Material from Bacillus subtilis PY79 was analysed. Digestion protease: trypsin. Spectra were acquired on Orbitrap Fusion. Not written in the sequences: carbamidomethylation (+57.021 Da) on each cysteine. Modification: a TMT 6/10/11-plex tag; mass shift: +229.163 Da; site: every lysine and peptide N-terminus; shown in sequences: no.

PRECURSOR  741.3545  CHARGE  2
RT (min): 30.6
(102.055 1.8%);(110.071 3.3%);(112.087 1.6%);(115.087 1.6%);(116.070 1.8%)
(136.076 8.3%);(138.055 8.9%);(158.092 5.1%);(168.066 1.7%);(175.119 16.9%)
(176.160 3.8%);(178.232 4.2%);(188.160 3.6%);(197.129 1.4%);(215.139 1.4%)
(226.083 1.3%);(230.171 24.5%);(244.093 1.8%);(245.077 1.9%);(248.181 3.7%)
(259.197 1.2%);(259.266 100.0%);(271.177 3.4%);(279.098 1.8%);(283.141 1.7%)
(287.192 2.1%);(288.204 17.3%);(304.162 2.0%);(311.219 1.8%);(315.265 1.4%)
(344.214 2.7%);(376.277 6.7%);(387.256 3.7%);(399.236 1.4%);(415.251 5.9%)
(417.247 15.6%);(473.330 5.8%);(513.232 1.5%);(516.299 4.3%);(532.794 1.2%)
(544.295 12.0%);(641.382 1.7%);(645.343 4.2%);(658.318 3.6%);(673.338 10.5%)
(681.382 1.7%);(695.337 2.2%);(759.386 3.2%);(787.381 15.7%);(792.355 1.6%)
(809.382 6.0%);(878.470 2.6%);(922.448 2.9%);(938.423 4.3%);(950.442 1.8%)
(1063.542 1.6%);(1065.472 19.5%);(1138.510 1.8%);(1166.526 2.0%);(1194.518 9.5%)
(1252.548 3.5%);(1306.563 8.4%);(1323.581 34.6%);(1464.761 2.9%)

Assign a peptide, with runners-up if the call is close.
GGAEENYDELR
Confidence in the match: firm, 99%
Could also be: none close

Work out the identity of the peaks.
intact tag at 230.171; b8 at 1065.472; y2 at 288.204; y1 at 175.119; b6 at 787.381; y3 at 417.247; b4 at 544.295; b5 at 673.338; b9 at 1194.518; imm Y at 136.076; y6 at 809.382; b3 at 415.251; y1-NH3 at 158.092; a4 at 516.299; y7 at 938.423; a5 at 645.343; a3 at 387.256; y2-NH3 at 271.177; a6 at 759.386; a7 at 922.448; b2 at 344.214; y5 at 695.337; b1 at 287.192; a9 at 1166.526; imm E at 102.055; y9 at 1138.510; b7 at 950.442; y6-NH3 at 792.355; imm R-NH3 at 112.087; y3-H2O at 399.236; a1 at 259.197

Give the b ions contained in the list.
b1, b2, b3, b4, b5, b6, b7, b8 and b9.

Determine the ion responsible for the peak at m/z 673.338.
m/z 673.338 is assigned as b5, that is, the first 5 residues (GGAEE), charge 1+.